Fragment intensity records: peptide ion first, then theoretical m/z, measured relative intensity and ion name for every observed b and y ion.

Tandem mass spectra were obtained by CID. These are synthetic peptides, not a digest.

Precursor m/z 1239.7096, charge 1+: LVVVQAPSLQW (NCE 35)
```text
446.24 0.010 <y3>
539.36 0.020 <b5>
610.39 0.160 <b6>
630.32 0.890 <y5>
701.36 0.410 <y6>
707.45 0.020 <b7>
794.48 0.040 <b8>
829.42 0.170 <y7>
907.56 0.570 <b9>
928.49 0.170 <y8>
1027.56 0.090 <y9>
1035.62 1.000 <b10>
1126.63 0.010 <y10>
```

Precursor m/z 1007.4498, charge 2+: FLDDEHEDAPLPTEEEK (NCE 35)
```text
405.20 0.020 <y3>
564.77 0.020 <y10 2+>
620.26 0.020 <b5>
635.29 0.040 <y5>
697.83 0.050 <y12 2+>
732.34 1.000 <y6>
757.32 0.210 <b6>
762.35 0.060 <y13 2+>
805.35 0.010 <b14 2+>
819.86 0.100 <y14 2+>
845.43 0.050 <y7>
869.88 0.050 <b15 2+>
877.37 0.140 <y15 2+>
886.36 0.250 <b7>
933.92 0.050 <y16 2+>
942.48 0.600 <y8>
1001.38 0.060 <b8>
1013.51 0.120 <y9>
1072.42 0.670 <b9>
1128.54 0.280 <y10>
1169.47 0.020 <b10>
1257.58 0.250 <y11>
1282.56 0.660 <b11>
1394.64 0.110 <y12>
1480.66 0.020 <b13>
1523.69 0.040 <y13>
1609.70 0.080 <b14>
1638.71 0.030 <y14>
1738.74 0.070 <b15>
1753.74 0.020 <y15>
1867.79 0.040 <b16>
```

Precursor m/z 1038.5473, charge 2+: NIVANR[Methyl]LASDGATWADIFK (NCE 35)
```text
294.18 0.020 <y2>
398.24 0.020 <b4>
407.27 0.110 <y3>
504.76 0.010 <y9 2+>
512.28 0.030 <b5>
522.29 0.080 <y4>
534.79 0.020 <b10 2+>
563.30 0.020 <b11 2+>
593.33 0.180 <y5>
598.82 0.020 <b12 2+>
641.31 0.040 <y12 2+>
649.35 0.020 <b13 2+>
682.40 0.050 <b6>
742.39 0.030 <b14 2+>
777.90 0.030 <b15 2+>
779.41 0.170 <y6>
795.48 0.080 <b7>
835.42 0.040 <b16 2+>
839.93 0.020 <y15 2+>
866.52 0.230 <b8>
875.45 0.060 <y16 2+>
880.46 0.170 <y7>
891.96 0.040 <b17 2+>
924.98 0.040 <y17 2+>
951.49 0.030 <y8>
953.55 0.100 <b9>
965.49 0.070 <b18 2+>
981.53 0.030 <y18 2+>
1008.51 0.650 <y9>
1068.58 1.000 <b10>
1123.54 0.040 <y10>
1125.60 0.020 <b11>
1196.64 0.270 <b12>
1210.57 0.090 <y11>
1281.61 0.070 <y12>
1297.69 0.190 <b13>
1394.70 0.020 <y13>
1483.77 0.200 <b14>
1554.80 0.140 <b15>
1669.83 0.360 <b16>
1749.89 0.020 <y16>
1782.91 0.220 <b17>
1929.98 0.030 <b18>
```

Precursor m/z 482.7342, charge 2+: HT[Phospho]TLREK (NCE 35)
```text
147.11 0.140 <y1>
267.11 0.020 <b4 2+>
273.17 0.020 <y4 2+>
276.16 0.180 <y2>
319.08 0.610 <b2>
323.70 0.030 <y5 2+>
345.16 0.130 <b5 2+>
409.68 0.580 <b6 2+>
414.20 0.350 <y6 2+>
420.13 0.110 <b3>
432.26 0.450 <y3>
533.21 0.080 <b4>
545.34 0.290 <y4>
646.39 1.000 <y5>
689.31 0.250 <b5>
818.36 0.270 <b6>
827.40 0.340 <y6>
```

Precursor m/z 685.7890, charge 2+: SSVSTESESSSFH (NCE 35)
```text
274.14 0.080 <b3>
303.15 0.030 <y2>
361.17 0.140 <b4>
390.18 0.280 <y3>
462.22 0.040 <b5>
477.21 0.410 <y4>
549.22 0.080 <y10 2+>
564.24 0.640 <y5>
591.26 0.190 <b6>
598.76 0.570 <y11 2+>
642.27 0.150 <y12 2+>
678.29 0.090 <b7>
693.28 0.170 <y6>
780.32 1.000 <y7>
807.34 0.120 <b8>
894.37 0.170 <b9>
909.36 0.580 <y8>
981.40 0.100 <b10>
1010.41 0.450 <y9>
1068.43 0.030 <b11>
1097.44 0.870 <y10>
1196.51 0.040 <y11>
1215.50 0.020 <b12>
```

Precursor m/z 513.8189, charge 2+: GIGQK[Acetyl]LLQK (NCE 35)
```text
147.11 0.030 <y1>
171.11 0.090 <b2>
228.13 0.020 <b3>
275.17 0.230 <y2>
336.23 0.030 <y5 2+>
356.19 0.090 <b4>
388.26 0.360 <y3>
400.26 0.100 <y6 2+>
428.77 1.000 <y7 2+>
440.77 0.040 <b8 2+>
485.31 0.250 <y8 2+>
501.34 0.260 <y4>
526.30 0.100 <b5>
639.38 0.240 <b6>
671.45 0.280 <y5>
752.47 0.370 <b7>
799.50 0.050 <y6>
856.53 0.470 <y7>
880.53 0.370 <b8>
```

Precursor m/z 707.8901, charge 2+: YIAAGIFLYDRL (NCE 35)
```text
277.15 0.150 <b2>
288.20 0.040 <y2>
348.19 0.130 <b3>
403.23 0.120 <y3>
419.23 0.070 <b4>
476.25 0.130 <b5>
566.29 0.420 <y4>
569.82 0.110 <y10 2+>
589.33 0.340 <b6>
626.36 0.020 <y11 2+>
642.34 0.710 <b11 2+>
679.38 0.330 <y5>
736.40 0.160 <b7>
826.45 1.000 <y6>
849.49 0.210 <b8>
939.53 0.160 <y7>
996.55 0.490 <y8>
1012.55 0.070 <b9>
1067.59 0.260 <y9>
1127.58 0.040 <b10>
1138.63 0.610 <y10>
1283.68 0.010 <b11>
```